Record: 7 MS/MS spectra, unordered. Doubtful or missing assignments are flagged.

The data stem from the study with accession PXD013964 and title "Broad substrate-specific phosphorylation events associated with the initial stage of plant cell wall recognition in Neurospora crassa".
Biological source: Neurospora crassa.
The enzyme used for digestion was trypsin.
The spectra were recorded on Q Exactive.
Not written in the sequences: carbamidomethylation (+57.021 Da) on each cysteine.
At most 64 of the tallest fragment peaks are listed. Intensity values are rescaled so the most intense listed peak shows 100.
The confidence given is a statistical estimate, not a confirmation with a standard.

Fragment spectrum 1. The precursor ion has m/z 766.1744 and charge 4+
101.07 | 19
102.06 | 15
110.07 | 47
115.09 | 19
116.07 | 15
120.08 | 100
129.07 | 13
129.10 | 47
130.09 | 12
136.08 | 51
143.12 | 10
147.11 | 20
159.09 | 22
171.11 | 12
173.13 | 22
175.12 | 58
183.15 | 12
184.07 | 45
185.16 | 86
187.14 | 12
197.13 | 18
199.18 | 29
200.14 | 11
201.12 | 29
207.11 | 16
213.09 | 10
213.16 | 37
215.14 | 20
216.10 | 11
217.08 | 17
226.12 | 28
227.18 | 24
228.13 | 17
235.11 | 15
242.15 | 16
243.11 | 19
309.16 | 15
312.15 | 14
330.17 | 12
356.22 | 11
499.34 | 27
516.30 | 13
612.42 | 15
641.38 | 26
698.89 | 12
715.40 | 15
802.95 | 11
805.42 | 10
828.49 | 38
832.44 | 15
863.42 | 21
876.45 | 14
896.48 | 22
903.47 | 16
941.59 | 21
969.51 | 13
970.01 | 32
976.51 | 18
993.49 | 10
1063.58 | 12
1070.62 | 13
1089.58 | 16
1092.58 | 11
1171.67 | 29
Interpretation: VLSELEGVHLQVFVNPQTELSELPVKR at M+1
Confidence in the match: likely, 80%
Also possible: VLSELEGVHLQVFVN(+0.98)PQTELSELPVKR - long shot, 5%
Protein match: UDP-glucose:glycoprotein glucosyltransferase (NCU02349, Q7S407)
Taxon: Neurospora crassa
Neutral mass: 3060.668 Da (M+1 peak)
Annotation for the first candidate:
101.07 | 19 <imm Q>
102.06 | 15 <imm E>
110.07 | 47 <imm H>
115.09 | 19 <unknown>
116.07 | 15 <unknown>
120.08 | 100 <imm F>
129.07 | 13 <unknown>
129.10 | 47 <unknown>
130.09 | 12 <unknown>
136.08 | 51 <unknown>
143.12 | 10 <unknown>
147.11 | 20 <unknown>
159.09 | 22 <unknown>
171.11 | 12 <unknown>
173.13 | 22 <unknown>
175.12 | 58 <y1>
183.15 | 12 <unknown>
184.07 | 45 <unknown>
185.16 | 86 <a2>
187.14 | 12 <unknown>
197.13 | 18 <unknown>
199.18 | 29 <unknown>
200.14 | 11 <unknown>
201.12 | 29 <unknown>
207.11 | 16 <unknown>
213.09 | 10 <unknown>
213.16 | 37 <b2>
215.14 | 20 <unknown>
216.10 | 11 <unknown>
217.08 | 17 <unknown>
226.12 | 28 <unknown>
227.18 | 24 <unknown>
228.13 | 17 <unknown>
235.11 | 15 <unknown>
242.15 | 16 <unknown>
243.11 | 19 <unknown>
309.16 | 15 <unknown>
312.15 | 14 <int. LSE-H2O>
330.17 | 12 <int. LSE>
356.22 | 11 <unknown>
499.34 | 27 <y4>
516.30 | 13 <unknown>
612.42 | 15 <y5>
641.38 | 26 <unknown>
698.89 | 12 <y12^2+>
715.40 | 15 <unknown>
802.95 | 11 <unknown>
805.42 | 10 <unknown>
828.49 | 38 <y7>
832.44 | 15 <unknown>
863.42 | 21 <unknown>
876.45 | 14 <unknown>
896.48 | 22 <unknown>
903.47 | 16 <unknown>
941.59 | 21 <y8>
969.51 | 13 <unknown>
970.01 | 32 <unknown>
976.51 | 18 <unknown>
993.49 | 10 <unknown>
1063.58 | 12 <unknown>
1070.62 | 13 <y9>
1089.58 | 16 <unknown>
1092.58 | 11 <unknown>
1171.67 | 29 <y10>

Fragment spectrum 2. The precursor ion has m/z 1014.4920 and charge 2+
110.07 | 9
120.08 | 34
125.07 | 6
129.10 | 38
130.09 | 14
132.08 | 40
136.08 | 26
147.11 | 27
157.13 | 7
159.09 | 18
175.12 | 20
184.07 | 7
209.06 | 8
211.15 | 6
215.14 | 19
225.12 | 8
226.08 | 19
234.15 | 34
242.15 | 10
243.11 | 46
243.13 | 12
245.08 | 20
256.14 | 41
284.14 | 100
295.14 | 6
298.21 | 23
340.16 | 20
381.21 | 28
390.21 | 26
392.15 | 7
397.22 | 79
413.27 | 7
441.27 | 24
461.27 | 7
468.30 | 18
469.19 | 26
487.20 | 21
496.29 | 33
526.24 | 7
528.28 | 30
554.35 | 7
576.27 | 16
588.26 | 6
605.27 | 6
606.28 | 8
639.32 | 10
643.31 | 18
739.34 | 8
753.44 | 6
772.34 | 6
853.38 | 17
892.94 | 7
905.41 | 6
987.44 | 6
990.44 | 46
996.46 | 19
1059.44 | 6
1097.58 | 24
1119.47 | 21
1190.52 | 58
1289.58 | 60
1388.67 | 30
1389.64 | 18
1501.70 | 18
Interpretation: NQPWLVVAEHNYGEGSAR at M+1
Confidence in the match: near certain, 99%
PTMs: none
Calculated monoisotopic mass: 2025.9657 Da
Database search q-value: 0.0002
Protein match: Aconitate hydratase, mitochondrial (NCU04280, Q1K789)
Taxon: Neurospora crassa
Neutral mass: 2026.969 Da (M+1 peak)
Annotation:
110.07 | 9 <imm H>
120.08 | 34 <unknown>
125.07 | 6 <unknown>
129.10 | 38 <unknown>
130.09 | 14 <unknown>
132.08 | 40 <unknown>
136.08 | 26 <imm Y>
147.11 | 27 <unknown>
157.13 | 7 <unknown>
159.09 | 18 <imm W>
175.12 | 20 <y1>
184.07 | 7 <unknown>
209.06 | 8 <unknown>
211.15 | 6 <unknown>
215.14 | 19 <unknown>
225.12 | 8 <unknown>
226.08 | 19 <b2-NH3>
234.15 | 34 <unknown>
242.15 | 10 <unknown>
243.11 | 46 <b2>
243.13 | 12 <unknown>
245.08 | 20 <unknown>
256.14 | 41 <unknown>
284.14 | 100 <unknown>
295.14 | 6 <unknown>
298.21 | 23 <unknown>
340.16 | 20 <b3>
381.21 | 28 <unknown>
390.21 | 26 <y4>
392.15 | 7 <unknown>
397.22 | 79 <int. PWL>
413.27 | 7 <unknown>
441.27 | 24 <unknown>
461.27 | 7 <unknown>
468.30 | 18 <unknown>
469.19 | 26 <unknown>
487.20 | 21 <unknown>
496.29 | 33 <int. PWLV>
526.24 | 7 <b4>
528.28 | 30 <unknown>
554.35 | 7 <unknown>
576.27 | 16 <y6>
588.26 | 6 <unknown>
605.27 | 6 <unknown>
606.28 | 8 <unknown>
639.32 | 10 <b5>
643.31 | 18 <unknown>
739.34 | 8 <y7>
753.44 | 6 <unknown>
772.34 | 6 <unknown>
853.38 | 17 <y8>
892.94 | 7 <y16^2+>
905.41 | 6 <unknown>
987.44 | 6 <unknown>
990.44 | 46 <y9>
996.46 | 19 <unknown>
1059.44 | 6 <unknown>
1097.58 | 24 <unknown>
1119.47 | 21 <y10>
1190.52 | 58 <y11>
1289.58 | 60 <y12>
1388.67 | 30 <y13>
1389.64 | 18 <unknown>
1501.70 | 18 <unknown>

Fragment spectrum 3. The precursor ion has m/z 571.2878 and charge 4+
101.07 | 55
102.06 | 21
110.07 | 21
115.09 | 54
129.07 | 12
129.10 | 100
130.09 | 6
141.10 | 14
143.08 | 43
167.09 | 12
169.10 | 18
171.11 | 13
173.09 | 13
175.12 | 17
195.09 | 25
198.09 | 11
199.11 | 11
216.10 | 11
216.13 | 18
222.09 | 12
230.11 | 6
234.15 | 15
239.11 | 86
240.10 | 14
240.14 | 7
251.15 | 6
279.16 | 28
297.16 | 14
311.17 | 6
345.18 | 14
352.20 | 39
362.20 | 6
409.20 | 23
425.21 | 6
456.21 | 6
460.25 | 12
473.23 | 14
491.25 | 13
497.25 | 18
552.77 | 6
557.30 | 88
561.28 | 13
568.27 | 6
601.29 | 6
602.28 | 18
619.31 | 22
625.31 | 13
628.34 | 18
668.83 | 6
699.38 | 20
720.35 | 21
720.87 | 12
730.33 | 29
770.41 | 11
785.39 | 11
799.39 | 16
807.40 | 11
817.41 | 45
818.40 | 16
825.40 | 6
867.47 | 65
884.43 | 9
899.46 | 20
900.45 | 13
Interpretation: THLSEKEPAQQSQPTQEQSK at M+1
Confidence in the match: very likely, 95%
PTMs: none
Calculated monoisotopic mass: 2280.0982 Da
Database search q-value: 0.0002
Protein match: Plasma membrane phosphatase required for sodium stress response (NCU08380, V5IR54)
Taxon: Neurospora crassa
Neutral mass: 2281.122 Da (M+1 peak)
Annotation:
101.07 | 55 <imm Q>
102.06 | 21 <imm E>
110.07 | 21 <imm H>
115.09 | 54 <unknown>
129.07 | 12 <unknown>
129.10 | 100 <y1-H2O>
130.09 | 6 <y1-NH3>
141.10 | 14 <unknown>
143.08 | 43 <unknown>
167.09 | 12 <unknown>
169.10 | 18 <unknown>
171.11 | 13 <unknown>
173.09 | 13 <y3-NH3^2+>
175.12 | 17 <unknown>
195.09 | 25 <unknown>
198.09 | 11 <unknown>
199.11 | 11 <unknown>
216.10 | 11 <unknown>
216.13 | 18 <y2-H2O>
222.09 | 12 <unknown>
230.11 | 6 <unknown>
234.15 | 15 <y2>
239.11 | 86 <b2>
240.10 | 14 <unknown>
240.14 | 7 <unknown>
251.15 | 6 <unknown>
279.16 | 28 <unknown>
297.16 | 14 <int. PAQ>
311.17 | 6 <unknown>
345.18 | 14 <y3-NH3>
352.20 | 39 <b3>
362.20 | 6 <y3>
409.20 | 23 <y7^2+>
425.21 | 6 <int. PAQQ>
456.21 | 6 <int. PTQE>
460.25 | 12 <unknown>
473.23 | 14 <y8^2+>
491.25 | 13 <y4>
497.25 | 18 <b9^2+>
552.77 | 6 <b10-NH3^2+>
557.30 | 88 <unknown>
561.28 | 13 <b10^2+>
568.27 | 6 <b5>
601.29 | 6 <y5-H2O>
602.28 | 18 <y5-NH3>
619.31 | 22 <y5>
625.31 | 13 <b11^2+>
628.34 | 18 <unknown>
668.83 | 6 <b12^2+>
699.38 | 20 <unknown>
720.35 | 21 <y6>
720.87 | 12 <unknown>
730.33 | 29 <unknown>
770.41 | 11 <unknown>
785.39 | 11 <unknown>
799.39 | 16 <y7-H2O>
807.40 | 11 <b7-H2O>
817.41 | 45 <y7>
818.40 | 16 <unknown>
825.40 | 6 <b7>
867.47 | 65 <unknown>
884.43 | 9 <unknown>
899.46 | 20 <unknown>
900.45 | 13 <unknown>

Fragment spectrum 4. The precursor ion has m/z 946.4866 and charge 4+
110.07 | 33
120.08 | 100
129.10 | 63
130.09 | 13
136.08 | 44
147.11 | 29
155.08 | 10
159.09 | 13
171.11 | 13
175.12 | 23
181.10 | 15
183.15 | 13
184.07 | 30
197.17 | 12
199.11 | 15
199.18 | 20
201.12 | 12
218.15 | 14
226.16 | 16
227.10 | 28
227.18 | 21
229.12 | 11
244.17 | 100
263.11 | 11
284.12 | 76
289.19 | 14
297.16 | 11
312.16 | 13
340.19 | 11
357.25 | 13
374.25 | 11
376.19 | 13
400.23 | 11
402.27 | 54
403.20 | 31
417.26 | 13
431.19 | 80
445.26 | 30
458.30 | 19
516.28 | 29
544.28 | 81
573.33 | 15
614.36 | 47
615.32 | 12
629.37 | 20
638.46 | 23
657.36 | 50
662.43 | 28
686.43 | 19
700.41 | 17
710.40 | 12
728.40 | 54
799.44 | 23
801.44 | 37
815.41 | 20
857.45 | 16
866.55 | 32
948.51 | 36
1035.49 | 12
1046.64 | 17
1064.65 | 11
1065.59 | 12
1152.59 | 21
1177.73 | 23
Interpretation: KILIAVGGNPTIPPHIPGSEYGTN(+0.98)SDGFFDIDTLPK at M+1
Confidence in the match: likely, 65%
Also possible: KILIAVGGNPTIPPHIPGSEYGTNSDGFFDIDTLPK at M+2 - long shot, 25%
Protein match: Glutathione reductase (gtr-1, Q873E8)
Taxon: Neurospora crassa
Neutral mass: 3781.917 Da (M+1 peak)
Annotation for the first candidate:
110.07 | 33 <imm H>
120.08 | 100 <imm F>
129.10 | 63 <y1-H2O>
130.09 | 13 <y1-NH3>
136.08 | 44 <imm Y>
147.11 | 29 <y1>
155.08 | 10 <unknown>
159.09 | 13 <unknown>
171.11 | 13 <unknown>
175.12 | 23 <unknown>
181.10 | 15 <unknown>
183.15 | 13 <unknown>
184.07 | 30 <unknown>
197.17 | 12 <unknown>
199.11 | 15 <unknown>
199.18 | 20 <unknown>
201.12 | 12 <unknown>
218.15 | 14 <unknown>
226.16 | 16 <y2-H2O>
227.10 | 28 <unknown>
227.18 | 21 <unknown>
229.12 | 11 <unknown>
244.17 | 100 <y2>
263.11 | 11 <unknown>
284.12 | 76 <unknown>
289.19 | 14 <unknown>
297.16 | 11 <unknown>
312.16 | 13 <unknown>
340.19 | 11 <unknown>
357.25 | 13 <y3>
374.25 | 11 <unknown>
376.19 | 13 <int. FDI>
400.23 | 11 <unknown>
402.27 | 54 <unknown>
403.20 | 31 <unknown>
417.26 | 13 <unknown>
431.19 | 80 <unknown>
445.26 | 30 <int. IPPH>
458.30 | 19 <y4>
516.28 | 29 <unknown>
544.28 | 81 <unknown>
573.33 | 15 <y5>
614.36 | 47 <unknown>
615.32 | 12 <unknown>
629.37 | 20 <unknown>
638.46 | 23 <b6>
657.36 | 50 <unknown>
662.43 | 28 <unknown>
686.43 | 19 <b14^2+>
700.41 | 17 <unknown>
710.40 | 12 <unknown>
728.40 | 54 <unknown>
799.44 | 23 <unknown>
801.44 | 37 <y7>
815.41 | 20 <unknown>
857.45 | 16 <unknown>
866.55 | 32 <b9>
948.51 | 36 <y8>
1035.49 | 12 <unknown>
1046.64 | 17 <b11-H2O>
1064.65 | 11 <b11>
1065.59 | 12 <unknown>
1152.59 | 21 <y10>
1177.73 | 23 <b12>

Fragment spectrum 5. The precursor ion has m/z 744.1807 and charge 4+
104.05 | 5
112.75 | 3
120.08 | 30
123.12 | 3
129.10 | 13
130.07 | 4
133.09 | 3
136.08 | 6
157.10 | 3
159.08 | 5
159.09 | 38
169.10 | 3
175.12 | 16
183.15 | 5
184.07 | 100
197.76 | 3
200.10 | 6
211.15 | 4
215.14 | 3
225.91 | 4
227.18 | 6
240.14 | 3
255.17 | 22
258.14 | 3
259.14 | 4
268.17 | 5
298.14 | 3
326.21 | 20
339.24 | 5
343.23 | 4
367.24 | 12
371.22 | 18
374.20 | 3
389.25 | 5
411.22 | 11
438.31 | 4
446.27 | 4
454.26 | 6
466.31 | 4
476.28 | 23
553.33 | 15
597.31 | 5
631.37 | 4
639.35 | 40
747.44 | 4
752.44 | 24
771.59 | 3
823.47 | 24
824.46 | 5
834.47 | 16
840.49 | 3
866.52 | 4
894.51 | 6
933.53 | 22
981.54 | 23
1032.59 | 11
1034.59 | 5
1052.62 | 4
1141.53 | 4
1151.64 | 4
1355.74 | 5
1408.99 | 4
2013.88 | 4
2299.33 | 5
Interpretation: IKTIPAELWPLGVVVGFAVSAAIYSITR at M+2
Confidence in the match: very likely, 90%
PTMs: none
Calculated monoisotopic mass: 2970.6947 Da
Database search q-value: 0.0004
Protein match: NADH-ubiquinone reductase complex 1 MLRQ subunit (NCU06740, Q1K8U3)
Taxon: Neurospora crassa
Neutral mass: 2972.694 Da (M+2 peak)
Annotation:
104.05 | 5 <unknown>
112.75 | 3 <unknown>
120.08 | 30 <imm F>
123.12 | 3 <unknown>
129.10 | 13 <int. GV-CO>
130.07 | 4 <unknown>
133.09 | 3 <unknown>
136.08 | 6 <imm Y>
157.10 | 3 <int. GV>
159.08 | 5 <unknown>
159.09 | 38 <imm W>
169.10 | 3 <int. PA>
175.12 | 16 <y1>
183.15 | 5 <int. IP-CO>
184.07 | 100 <unknown>
197.76 | 3 <unknown>
200.10 | 6 <unknown>
211.15 | 4 <int. IP>
215.14 | 3 <int. TI>
225.91 | 4 <unknown>
227.18 | 6 <unknown>
240.14 | 3 <int. AVS-H2O>
255.17 | 22 <unknown>
258.14 | 3 <int. AVS>
259.14 | 4 <y2-NH3>
268.17 | 5 <int. PLG>
298.14 | 3 <int. PAE>
326.21 | 20 <b3-NH3>
339.24 | 5 <unknown>
343.23 | 4 <b3>
367.24 | 12 <int. PLGV>
371.22 | 18 <unknown>
374.20 | 3 <unknown>
389.25 | 5 <y3>
411.22 | 11 <unknown>
438.31 | 4 <b4-H2O>
446.27 | 4 <unknown>
454.26 | 6 <unknown>
466.31 | 4 <int. PLGVV>
476.28 | 23 <y4>
553.33 | 15 <unknown>
597.31 | 5 <int. PAELW>
631.37 | 4 <unknown>
639.35 | 40 <y5>
747.44 | 4 <unknown>
752.44 | 24 <y6>
771.59 | 3 <unknown>
823.47 | 24 <y7>
824.46 | 5 <unknown>
834.47 | 16 <unknown>
840.49 | 3 <unknown>
866.52 | 4 <b8>
894.51 | 6 <y8>
933.53 | 22 <unknown>
981.54 | 23 <y9>
1032.59 | 11 <unknown>
1034.59 | 5 <b9-H2O>
1052.62 | 4 <b9>
1141.53 | 4 <unknown>
1151.64 | 4 <y11>
1355.74 | 5 <y13>
1408.99 | 4 <unknown>
2013.88 | 4 <unknown>
2299.33 | 5 <unknown>

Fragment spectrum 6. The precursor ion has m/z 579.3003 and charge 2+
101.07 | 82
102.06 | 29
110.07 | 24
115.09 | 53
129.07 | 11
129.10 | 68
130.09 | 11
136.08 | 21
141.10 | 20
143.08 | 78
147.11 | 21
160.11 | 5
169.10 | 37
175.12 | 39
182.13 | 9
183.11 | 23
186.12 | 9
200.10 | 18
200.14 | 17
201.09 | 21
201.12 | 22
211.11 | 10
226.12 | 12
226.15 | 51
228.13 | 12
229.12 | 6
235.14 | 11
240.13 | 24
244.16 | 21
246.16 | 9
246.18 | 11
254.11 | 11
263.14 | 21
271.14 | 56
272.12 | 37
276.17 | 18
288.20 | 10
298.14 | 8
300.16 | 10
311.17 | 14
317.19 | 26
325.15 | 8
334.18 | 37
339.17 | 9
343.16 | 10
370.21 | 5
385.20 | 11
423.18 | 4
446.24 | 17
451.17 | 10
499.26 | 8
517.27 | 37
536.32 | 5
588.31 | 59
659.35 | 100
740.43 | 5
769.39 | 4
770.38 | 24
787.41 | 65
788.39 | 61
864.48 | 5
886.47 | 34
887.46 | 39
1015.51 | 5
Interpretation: AAQVQAAAEAAR at M+1
Confidence in the match: long shot, 30%
Also possible: AAQ(+0.98)VQAAAEAAR - long shot, 30%; AAQVQ(+0.98)AAAEAAR - long shot, 25%
Protein match: 40S ribosomal protein S3 (crp-10, Q7RV52)
Taxon: Neurospora crassa
Neutral mass: 1156.586 Da (M+1 peak)
Annotation for the first candidate:
101.07 | 82 <imm Q>
102.06 | 29 <imm E>
110.07 | 24 <unknown>
115.09 | 53 <a2>
129.07 | 11 <unknown>
129.10 | 68 <unknown>
130.09 | 11 <unknown>
136.08 | 21 <unknown>
141.10 | 20 <unknown>
143.08 | 78 <b2>
147.11 | 21 <unknown>
160.11 | 5 <unknown>
169.10 | 37 <unknown>
175.12 | 39 <y1>
182.13 | 9 <unknown>
183.11 | 23 <unknown>
186.12 | 9 <unknown>
200.10 | 18 <int. AQ>
200.14 | 17 <int. QV-CO>
201.09 | 21 <int. AE>
201.12 | 22 <unknown>
211.11 | 10 <unknown>
226.12 | 12 <unknown>
226.15 | 51 <unknown>
228.13 | 12 <int. QV>
229.12 | 6 <unknown>
235.14 | 11 <unknown>
240.13 | 24 <unknown>
244.16 | 21 <unknown>
246.16 | 9 <y2>
246.18 | 11 <unknown>
254.11 | 11 <b3-NH3>
263.14 | 21 <unknown>
271.14 | 56 <b3>
272.12 | 37 <int. AAE>
276.17 | 18 <unknown>
288.20 | 10 <unknown>
298.14 | 8 <unknown>
300.16 | 10 <y3-NH3>
311.17 | 14 <unknown>
317.19 | 26 <unknown>
325.15 | 8 <unknown>
334.18 | 37 <unknown>
339.17 | 9 <unknown>
343.16 | 10 <int. AAAE>
370.21 | 5 <b4>
385.20 | 11 <y8-H2O^2+>
423.18 | 4 <unknown>
446.24 | 17 <y4>
451.17 | 10 <unknown>
499.26 | 8 <y5-H2O>
517.27 | 37 <y5>
536.32 | 5 <unknown>
588.31 | 59 <y6>
659.35 | 100 <y7>
740.43 | 5 <unknown>
769.39 | 4 <y8-H2O>
770.38 | 24 <y8-NH3>
787.41 | 65 <y8>
788.39 | 61 <unknown>
864.48 | 5 <unknown>
886.47 | 34 <y9>
887.46 | 39 <unknown>
1015.51 | 5 <unknown>

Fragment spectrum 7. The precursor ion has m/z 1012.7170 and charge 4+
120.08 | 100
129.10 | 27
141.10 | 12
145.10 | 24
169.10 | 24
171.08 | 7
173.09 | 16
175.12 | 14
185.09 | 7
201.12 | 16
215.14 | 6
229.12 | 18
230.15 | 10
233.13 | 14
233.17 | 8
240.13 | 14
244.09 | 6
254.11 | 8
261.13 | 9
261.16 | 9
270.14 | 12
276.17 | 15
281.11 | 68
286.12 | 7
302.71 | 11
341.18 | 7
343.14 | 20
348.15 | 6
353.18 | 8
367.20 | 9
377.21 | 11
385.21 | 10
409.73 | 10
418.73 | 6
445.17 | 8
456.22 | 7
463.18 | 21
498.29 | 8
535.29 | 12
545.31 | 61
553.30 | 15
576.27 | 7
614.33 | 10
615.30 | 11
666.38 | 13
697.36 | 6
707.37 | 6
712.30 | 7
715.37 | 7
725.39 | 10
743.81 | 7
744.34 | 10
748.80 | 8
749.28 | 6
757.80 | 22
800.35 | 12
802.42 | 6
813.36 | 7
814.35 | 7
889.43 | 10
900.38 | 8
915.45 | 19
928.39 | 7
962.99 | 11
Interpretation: TAPAPSSIITSAPYSDLTETLTKS(+79.97)PTSSSSSSTS(+79.97)PATTR at M+2
Confidence in the match: long shot, 20%
Also possible: TAPAPSSIITS(+79.97)APYSDLTETLTKSPTSSSSSSTS(+79.97)PATTR at M+2 - long shot, 15%; TAPAPSSIIT(+79.97)SAPYSDLTETLTKSPTSSSSSSTS(+79.97)PATTR at M+2 - long shot, 10%; TAPAPSSIITSAPYS(+79.97)DLTETLTKSPTSSSSSSTS(+79.97)PATTR at M+2 - long shot, 5%; something unlisted - toss-up, 50%
Neutral mass: 4046.839 Da (M+2 peak)
Annotation for the first candidate:
120.08 | 100 <unknown>
129.10 | 27 <unknown>
141.10 | 12 <unknown>
145.10 | 24 <a2>
169.10 | 24 <unknown>
171.08 | 7 <unknown>
173.09 | 16 <b2>
175.12 | 14 <y1>
185.09 | 7 <unknown>
201.12 | 16 <unknown>
215.14 | 6 <unknown>
229.12 | 18 <unknown>
230.15 | 10 <unknown>
233.13 | 14 <unknown>
233.17 | 8 <unknown>
240.13 | 14 <int. APA>
244.09 | 6 <unknown>
254.11 | 8 <unknown>
261.13 | 9 <unknown>
261.16 | 9 <unknown>
270.14 | 12 <b3>
276.17 | 15 <y2>
281.11 | 68 <unknown>
286.12 | 7 <unknown>
302.71 | 11 <unknown>
341.18 | 7 <b4>
343.14 | 20 <unknown>
348.15 | 6 <int. PYS>
353.18 | 8 <int. PAPS>
367.20 | 9 <unknown>
377.21 | 11 <y3>
385.21 | 10 <int. PSSI>
409.73 | 10 <unknown>
418.73 | 6 <unknown>
445.17 | 8 <unknown>
456.22 | 7 <unknown>
463.18 | 21 <int. PYSD>
498.29 | 8 <int. PSSII>
535.29 | 12 <unknown>
545.31 | 61 <y5>
553.30 | 15 <int. PAPSSI>
576.27 | 7 <int. PYSDL>
614.33 | 10 <y6-H3PO4>
615.30 | 11 <unknown>
666.38 | 13 <unknown>
697.36 | 6 <unknown>
707.37 | 6 <b8-H2O>
712.30 | 7 <y6>
715.37 | 7 <y7-H3PO4>
725.39 | 10 <b8>
743.81 | 7 <unknown>
744.34 | 10 <unknown>
748.80 | 8 <unknown>
749.28 | 6 <unknown>
757.80 | 22 <unknown>
800.35 | 12 <unknown>
802.42 | 6 <unknown>
813.36 | 7 <y7>
814.35 | 7 <y7 M+1>
889.43 | 10 <y9-H3PO4>
900.38 | 8 <y8>
915.45 | 19 <unknown>
928.39 | 7 <unknown>
962.99 | 11 <unknown>